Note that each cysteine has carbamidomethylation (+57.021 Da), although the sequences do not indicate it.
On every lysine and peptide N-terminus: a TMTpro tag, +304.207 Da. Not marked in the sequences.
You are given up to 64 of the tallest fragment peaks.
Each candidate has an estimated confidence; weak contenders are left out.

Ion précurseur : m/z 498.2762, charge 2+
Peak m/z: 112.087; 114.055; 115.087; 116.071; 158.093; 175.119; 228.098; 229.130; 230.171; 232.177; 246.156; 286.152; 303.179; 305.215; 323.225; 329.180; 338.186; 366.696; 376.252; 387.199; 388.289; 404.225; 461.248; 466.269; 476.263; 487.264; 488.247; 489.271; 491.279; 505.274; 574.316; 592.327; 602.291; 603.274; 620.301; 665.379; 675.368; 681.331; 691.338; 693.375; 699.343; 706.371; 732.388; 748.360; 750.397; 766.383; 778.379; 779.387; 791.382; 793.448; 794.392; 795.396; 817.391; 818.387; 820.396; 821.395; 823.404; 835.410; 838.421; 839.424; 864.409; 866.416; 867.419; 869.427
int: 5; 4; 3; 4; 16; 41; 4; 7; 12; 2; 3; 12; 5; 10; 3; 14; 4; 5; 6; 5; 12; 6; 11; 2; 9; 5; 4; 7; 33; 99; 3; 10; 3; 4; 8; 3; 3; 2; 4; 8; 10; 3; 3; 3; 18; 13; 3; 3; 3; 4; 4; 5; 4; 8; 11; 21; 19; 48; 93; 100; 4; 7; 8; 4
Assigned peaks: 175.119 -> y1 +R; 246.156 -> y2 +A; 303.179 -> y3 +G; 404.225 -> y4 +T; 505.274 -> y5 +T; 620.301 -> y6 +D; 376.252 -> b1 +A; 491.279 -> b2 +D; 592.327 -> b3 +T; 693.375 -> b4 +T; 750.397 -> b5 +G; 158.093 -> y1-17; 229.130 -> y2-17; 286.152 -> y3-17; 387.199 -> y4-17; 487.264 -> y5-18; 488.247 -> y5-17; 602.291 -> y6-18; 603.274 -> y6-17; 574.316 -> b3-18; 675.368 -> b4-18; 732.388 -> b5-18; 665.379 -> a4; 489.271 -> precursor-18(2+); 112.087 -> Imm-R-17; 305.215 -> whole tag
Top hit: ADTTGAR - confident, 99%
Chemical formula: C34[13C]7H71N11[15N]2O15 | Calculated monoisotopic mass: 994.5368 Da | Mass error: +1.0 ppm | Share of listed intensity explained: 41% | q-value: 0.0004 | Organism: Mus musculus | Neutral mass: 994.538 Da

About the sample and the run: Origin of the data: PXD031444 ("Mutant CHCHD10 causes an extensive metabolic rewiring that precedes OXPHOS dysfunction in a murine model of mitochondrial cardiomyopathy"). Source species: Mus musculus. The protease here was trypsin. Acquisition: HCD on Orbitrap Fusion Lumos.